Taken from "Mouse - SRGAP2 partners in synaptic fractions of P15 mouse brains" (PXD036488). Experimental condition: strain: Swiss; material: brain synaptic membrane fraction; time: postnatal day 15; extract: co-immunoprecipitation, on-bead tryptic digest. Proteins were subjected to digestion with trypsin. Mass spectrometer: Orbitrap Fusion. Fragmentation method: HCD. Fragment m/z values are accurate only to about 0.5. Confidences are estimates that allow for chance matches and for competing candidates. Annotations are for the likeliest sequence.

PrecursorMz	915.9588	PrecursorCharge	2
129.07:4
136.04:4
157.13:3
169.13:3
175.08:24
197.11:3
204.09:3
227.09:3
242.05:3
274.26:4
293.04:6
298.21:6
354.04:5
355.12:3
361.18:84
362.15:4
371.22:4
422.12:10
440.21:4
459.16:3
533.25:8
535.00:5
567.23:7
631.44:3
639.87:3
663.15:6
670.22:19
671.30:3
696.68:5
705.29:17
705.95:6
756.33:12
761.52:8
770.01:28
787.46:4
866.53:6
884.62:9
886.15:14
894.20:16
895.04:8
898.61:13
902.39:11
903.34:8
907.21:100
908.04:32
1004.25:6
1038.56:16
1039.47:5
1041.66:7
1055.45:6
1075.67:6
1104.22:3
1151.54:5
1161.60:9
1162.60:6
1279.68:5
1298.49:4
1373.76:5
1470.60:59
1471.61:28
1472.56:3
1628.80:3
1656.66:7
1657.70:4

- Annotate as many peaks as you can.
  175.08,y1
274.26,y2
361.18,y3
533.25,y5
670.22,y6
1055.45,y10
705.29,y13++
770.01,y14++
293.04,b2
422.12,b3
663.15,b5
1161.60,b10
1298.49,b11
1470.60,b13
1656.66,b15
157.13,y1-H2O
459.16,y4-NH3
1038.56,y10-NH3
1151.54,y11-NH3
1279.68,y12-NH3
1628.80,a15
907.21,precursor-H2O++
362.15,y3 M+1
671.30,y6 M+1
1039.47,y10-NH3 M+1
1162.60,b10 M+1
1471.61,b13 M+1
1657.70,b15 M+1

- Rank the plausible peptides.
  YEELQITAGRHGDSVR
Probability correct: 0.99

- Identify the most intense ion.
  The peak at m/z 907.21 is assigned to precursor-H2O++, which represents the whole peptide after loss of water.

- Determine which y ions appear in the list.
  y1, y2, y3, y5, y6, y10, y13 and y14.

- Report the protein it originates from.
  Keratin, type II cytoskeletal 1 (KRT1, P04264, Homo sapiens), residues 377 to 392.

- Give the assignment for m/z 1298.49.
  m/z: 1298.49 | Ion: b11 | Description: the first 11 residues (YEELQITAGRH), charge 1+